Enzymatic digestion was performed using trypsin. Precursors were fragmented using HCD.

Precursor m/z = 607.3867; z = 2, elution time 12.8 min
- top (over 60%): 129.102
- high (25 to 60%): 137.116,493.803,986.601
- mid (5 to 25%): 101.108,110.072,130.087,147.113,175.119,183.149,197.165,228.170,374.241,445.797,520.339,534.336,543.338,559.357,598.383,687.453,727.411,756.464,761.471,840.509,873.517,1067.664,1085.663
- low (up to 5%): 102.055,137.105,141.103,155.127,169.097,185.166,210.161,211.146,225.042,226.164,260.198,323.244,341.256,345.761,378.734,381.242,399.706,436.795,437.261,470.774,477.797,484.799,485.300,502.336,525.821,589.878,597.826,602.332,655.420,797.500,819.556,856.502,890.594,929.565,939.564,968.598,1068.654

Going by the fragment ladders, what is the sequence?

Precursor neutral mass is 1212.759 Da (m/z 607.3867, charge state 2+).

The y ladder begins at 19.018 (water plus a proton) and is read from the C-terminus:
y1 147.113: +128.095 = K
y2 260.198: +113.085 = L/I
y3 374.241: +114.043 = N
y4 502.336: +128.095 = K
y5 559.357: +57.021 = G
y6 687.453: +128.096 = K
y 873.517: +186.064 = a gap that could be W, or A + D, or E + G
y 986.601: +113.084 = L/I
y 1085.663: +99.062 = V
From the last y ion up to MH+: 128.10 = K

Here is the b series, read from the N-terminus and starting from a proton (1.007):
b2 228.170: +227.163 = a gap that could be K + V
b3 341.256: +113.086 = L/I
b 655.420: +314.164 = a gap that could be K + W
b 1067.664: +412.244 = residues not identified by this step
The last b ion falls 128.09 short of MH+ minus water, which corresponds to K

What the steps support is KVL(186.064 Da)KGKNLK; they leave the rest open. Each L may be isoleucine.

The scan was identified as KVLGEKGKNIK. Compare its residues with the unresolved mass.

GE weighs 186.064, for the gap of 186.064.
Calculated mass 1212.755 Da; observed 1212.759 Da.

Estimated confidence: 0.99
Interpreted peaks:
| m/z | ion |
|---|---|
| 129.102 | y1-H2O |
| 986.601 | y9 |
| 493.803 | y9²⁺ |
| 873.517 | y8 |
| 543.338 | y10²⁺ |
| 598.383 | precursor-H2O²⁺ |
| 147.113 | y1 |
| 1085.663 | y10 |
| 228.170 | b2 |
| 559.357 | y5 |
| 534.336 | b10²⁺ |
| 1067.664 | b10 |
| 130.087 | y1-NH3 |
| 101.108 | a1 |
| 687.453 | y6 |
| 374.241 | y3 |
| 341.256 | b3 |
| 260.198 | y2 |
| 102.055 | imm E |
| 502.336 | y4 |
| 968.598 | y9-H2O |
| 323.244 | b3-H2O |
| 210.161 | b2-H2O |
| 525.821 | b10-NH3²⁺ |
| 655.420 | b6 |
| 437.261 | y8²⁺ |
| 484.799 | y9-H2O²⁺ |
| 1068.654 | y10-NH3 |
| 211.146 | b2-NH3 |